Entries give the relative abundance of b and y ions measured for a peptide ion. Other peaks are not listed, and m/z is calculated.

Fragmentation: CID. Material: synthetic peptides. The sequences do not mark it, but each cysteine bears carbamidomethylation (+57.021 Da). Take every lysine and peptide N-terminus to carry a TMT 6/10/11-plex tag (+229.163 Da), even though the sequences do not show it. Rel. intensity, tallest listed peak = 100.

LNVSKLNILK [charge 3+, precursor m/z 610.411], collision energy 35
- (743.990, 100) y9++
- (670.937, 77) b8++
- (489.360, 60) y2
- (376.276, 56) y1
- (557.373, 56) b6++
- (614.395, 54) b7++
- (727.479, 52) b9++
- (637.434, 42) y7++
- (500.831, 40) b5++
- (829.571, 38) y5
- (716.487, 37) y4
- (686.968, 26) y8++
- (343.254, 22) b1
- (602.444, 21) y3
- (457.297, 18) b2
- (556.366, 18) b3
- (593.918, 17) y6++
- (643.398, 6) b4
- (1113.740, 2) b6
- (1186.829, 2) y6
- (1227.782, 2) b7
- (1340.867, 2) b8
- (301.726, 1) y3++
- (1000.656, 1) b5
- (1273.861, 1) y7

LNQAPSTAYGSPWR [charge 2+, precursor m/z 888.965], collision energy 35
- (1121.537, 100) y10
- (656.393, 61) b4
- (585.356, 46) b3
- (1192.575, 37) y11
- (1434.676, 37) y13
- (1319.679, 24) b11
- (1320.633, 21) y12
- (457.297, 18) b2
- (343.254, 14) b1
- (1175.626, 13) b9
- (1012.562, 12) b8
- (458.251, 11) y3
- (602.305, 11) y5
- (836.405, 11) y7
- (765.368, 9) y6
- (941.525, 8) b7
- (1232.647, 8) b10
- (1602.811, 8) b13
- (840.478, 7) b6
- (937.453, 5) y8
- (1024.485, 4) y9
- (545.283, 3) y4
- (717.842, 3) y13++
- (753.446, 3) b5
- (512.746, 1) y9++
- (1416.732, 1) b12

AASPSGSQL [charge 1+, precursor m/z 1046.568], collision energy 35
- (915.473, 100) b8
- (459.276, 77) b3
- (787.415, 55) b7
- (588.299, 54) y6
- (372.244, 30) b2
- (700.383, 27) b6
- (643.361, 24) b5
- (675.331, 20) y7
- (301.207, 8) b1
- (746.368, 6) y8
- (404.214, 2) y4
- (491.246, 2) y5
- (556.329, 2) b4

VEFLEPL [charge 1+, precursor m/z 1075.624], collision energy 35
- (847.476, 100) b5
- (718.434, 28) b4
- (605.350, 16) b3
- (458.281, 9) b2
- (944.529, 4) b6
- (329.239, 2) b1